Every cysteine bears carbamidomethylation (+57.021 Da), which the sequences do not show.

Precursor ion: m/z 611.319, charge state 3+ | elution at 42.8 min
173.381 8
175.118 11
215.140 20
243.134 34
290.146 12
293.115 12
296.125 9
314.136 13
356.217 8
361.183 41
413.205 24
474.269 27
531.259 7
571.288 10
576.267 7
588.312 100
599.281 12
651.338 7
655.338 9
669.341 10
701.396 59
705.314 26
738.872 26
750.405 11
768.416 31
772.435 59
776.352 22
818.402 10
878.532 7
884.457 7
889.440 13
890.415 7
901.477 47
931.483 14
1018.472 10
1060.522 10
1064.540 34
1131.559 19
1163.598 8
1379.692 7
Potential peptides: {"ELLPSEVYEAINIADR": "99%"}
Chemical formula: C81H130N20O28; Theoretical neutral mass: 1830.9363 Da; Explained intensity: 87%; Protein match: DUF403 domain-containing protein (FEAC_01600, A0A0D8FY23)
Interpreted peaks:
y5 588.31
y6 701.40
y7 772.44
y8 901.48
y3 361.18
y9 1064.54
b2 243.13
b7 768.42
y4 474.27
int(PSEVYE) 705.31
y13^2+ 738.87
int(PSEV) 413.21
a2 215.14
b10 1131.56
b8 931.48
int(PSE) 314.14
int(YE) 293.12
y2 290.15
b7-H2O 750.41
y1 175.12
b9 1060.52
y5-NH3 571.29
b6 669.34
int(PSE-H2O) 296.13
y10 1163.60
b3 356.22
int(PSEVY) 576.27
y8-NH3 884.46
b6-H2O 651.34
y12 1379.69

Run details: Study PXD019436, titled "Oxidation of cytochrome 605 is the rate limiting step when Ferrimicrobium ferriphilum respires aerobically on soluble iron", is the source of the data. The sample comes from Ferrimicrobium acidiphilum DSM 19497. Conditions of this sample: strain: DSM 19497; material: cells. Digestion enzyme: trypsin. Instrument: Orbitrap Fusion, HCD.